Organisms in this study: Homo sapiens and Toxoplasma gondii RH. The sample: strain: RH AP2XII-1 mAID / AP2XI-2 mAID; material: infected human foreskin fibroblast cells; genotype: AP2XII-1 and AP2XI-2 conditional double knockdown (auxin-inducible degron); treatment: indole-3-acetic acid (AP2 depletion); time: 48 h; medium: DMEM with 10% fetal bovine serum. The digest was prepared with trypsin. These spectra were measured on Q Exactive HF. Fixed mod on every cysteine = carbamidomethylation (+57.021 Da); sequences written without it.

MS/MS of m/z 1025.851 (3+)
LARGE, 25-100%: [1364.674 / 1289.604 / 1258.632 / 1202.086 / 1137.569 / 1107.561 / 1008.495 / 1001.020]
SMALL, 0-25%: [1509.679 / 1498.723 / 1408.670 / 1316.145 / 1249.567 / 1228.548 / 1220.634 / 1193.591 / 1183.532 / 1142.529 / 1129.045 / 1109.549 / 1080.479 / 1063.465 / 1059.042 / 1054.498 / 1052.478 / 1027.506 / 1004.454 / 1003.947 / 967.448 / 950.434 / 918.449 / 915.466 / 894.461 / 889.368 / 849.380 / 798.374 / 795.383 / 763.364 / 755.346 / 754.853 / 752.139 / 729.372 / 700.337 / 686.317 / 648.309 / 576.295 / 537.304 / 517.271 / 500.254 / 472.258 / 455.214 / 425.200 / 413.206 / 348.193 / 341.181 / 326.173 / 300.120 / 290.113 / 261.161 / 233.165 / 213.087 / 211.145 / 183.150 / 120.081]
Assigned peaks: 517.271 [y5]; 648.309 [y6 +M]; 795.383 [y7 +F]; 894.461 [y8 +V]; 1008.495 [y9 +N]; 1107.561 [y10 +V]; 1220.634 [y11 +I]; 1001.020 [y18++]; 1137.569 [y21++ +GTD]; 1202.086 [y22++ +E]; 1258.632 [y23++ +I]; 1316.145 [y24++ +D]; 1364.674 [y25++ +P]; 261.161 [b2 +FL]; 348.193 [b3 +S]; 500.254 [y5-NH3]; 1129.045 [y21-NH3++]; 1193.591 [y22-NH3++]; 233.165 [a2]; 183.150 [int. LP-CO]; 211.145 [int. LP]; 213.087 [int. PD]; 300.120 [int. SPD]; 326.173 [int. PDI]; 413.206 [int. LSPD]; 455.214 [int. PDIE]; 120.081 [imm F]
Ranked matches:
1. FLSPDIEGTDGRLPNQDIVNVFMAEAAR - 99%
Share of listed intensity explained: 66%; Bond coverage: 14 of 27; From protein: Glycosylphosphatidylinositol anchor attachment 1 protein, putative (BN1205_010610, V4Z774); Position in protein: 391-418; Protein's organism: Toxoplasma gondii; Measured neutral mass: 3074.531 Da; Order taken from the database: F1-L2, G8-D10, G11-D17, A24-R28